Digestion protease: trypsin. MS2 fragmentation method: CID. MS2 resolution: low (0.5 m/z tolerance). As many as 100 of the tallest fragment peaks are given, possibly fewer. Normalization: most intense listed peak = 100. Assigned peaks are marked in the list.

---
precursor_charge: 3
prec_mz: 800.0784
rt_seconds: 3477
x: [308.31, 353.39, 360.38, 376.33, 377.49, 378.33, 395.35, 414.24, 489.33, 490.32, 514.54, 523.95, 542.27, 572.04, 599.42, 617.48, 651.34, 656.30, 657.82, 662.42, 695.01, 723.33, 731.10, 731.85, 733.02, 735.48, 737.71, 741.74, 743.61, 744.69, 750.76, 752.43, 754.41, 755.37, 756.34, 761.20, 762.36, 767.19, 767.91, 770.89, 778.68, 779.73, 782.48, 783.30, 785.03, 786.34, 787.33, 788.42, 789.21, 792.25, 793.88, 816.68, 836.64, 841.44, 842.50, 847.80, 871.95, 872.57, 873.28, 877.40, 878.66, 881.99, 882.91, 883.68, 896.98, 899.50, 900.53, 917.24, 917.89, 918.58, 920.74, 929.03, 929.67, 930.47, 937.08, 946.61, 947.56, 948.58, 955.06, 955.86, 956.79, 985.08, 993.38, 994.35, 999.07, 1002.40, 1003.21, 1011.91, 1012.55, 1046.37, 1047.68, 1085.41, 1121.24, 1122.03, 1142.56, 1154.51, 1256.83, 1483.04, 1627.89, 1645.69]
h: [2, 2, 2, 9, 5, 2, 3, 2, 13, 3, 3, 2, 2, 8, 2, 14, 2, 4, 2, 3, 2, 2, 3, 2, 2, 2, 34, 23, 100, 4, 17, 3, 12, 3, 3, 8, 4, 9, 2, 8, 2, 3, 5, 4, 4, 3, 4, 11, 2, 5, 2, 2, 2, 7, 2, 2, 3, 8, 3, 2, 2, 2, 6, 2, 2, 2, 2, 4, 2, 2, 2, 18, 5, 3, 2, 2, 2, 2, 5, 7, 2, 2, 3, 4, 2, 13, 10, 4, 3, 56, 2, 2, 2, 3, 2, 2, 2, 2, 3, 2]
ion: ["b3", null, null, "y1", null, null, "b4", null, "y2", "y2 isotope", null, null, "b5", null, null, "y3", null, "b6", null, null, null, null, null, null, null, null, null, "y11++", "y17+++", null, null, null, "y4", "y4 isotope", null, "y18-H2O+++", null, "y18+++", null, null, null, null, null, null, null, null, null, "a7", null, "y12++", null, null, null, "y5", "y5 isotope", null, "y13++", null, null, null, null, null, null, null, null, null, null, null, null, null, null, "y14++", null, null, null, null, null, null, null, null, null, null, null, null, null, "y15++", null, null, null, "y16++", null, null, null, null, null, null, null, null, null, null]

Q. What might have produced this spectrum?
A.
#1 VAHSFNC(+57.02)TPIEGMLSHQLK(+229.16) (near certain)